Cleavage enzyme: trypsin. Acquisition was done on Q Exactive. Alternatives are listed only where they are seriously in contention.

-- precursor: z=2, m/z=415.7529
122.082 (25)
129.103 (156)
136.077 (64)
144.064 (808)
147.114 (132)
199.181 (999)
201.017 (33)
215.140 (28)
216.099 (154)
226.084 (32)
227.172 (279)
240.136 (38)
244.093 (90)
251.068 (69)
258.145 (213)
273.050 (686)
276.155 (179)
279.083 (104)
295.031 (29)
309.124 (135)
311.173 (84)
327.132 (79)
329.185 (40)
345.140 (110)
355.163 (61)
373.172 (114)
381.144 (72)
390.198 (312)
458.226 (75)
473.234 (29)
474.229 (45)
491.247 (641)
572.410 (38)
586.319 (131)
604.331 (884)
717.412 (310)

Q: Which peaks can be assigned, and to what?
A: 147.114 (y1); 276.155 (y2); 390.198 (y3); 491.247 (y4); 604.331 (y5); 717.412 (y6); 129.103 (y1-H2O); 258.145 (y2-H2O); 373.172 (y3-NH3); 473.234 (y4-H2O); 586.319 (y5-H2O); 199.181 (a2); 215.140 (int. IT); 216.099 (int. TN); 226.084 (int. NE-H2O); 244.093 (int. NE); 311.173 (int. ITN-H2O); 327.132 (int. TNE-H2O); 329.185 (int. ITN); 345.140 (int. TNE); 458.226 (int. ITNE)

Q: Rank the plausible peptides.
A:
  LLITNEK | almost certain

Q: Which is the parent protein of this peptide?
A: 60S ribosomal protein L32 (GSPATT00038367001, A0CHJ8), residues 77 to 83; it is shared, with other genes numbering 6.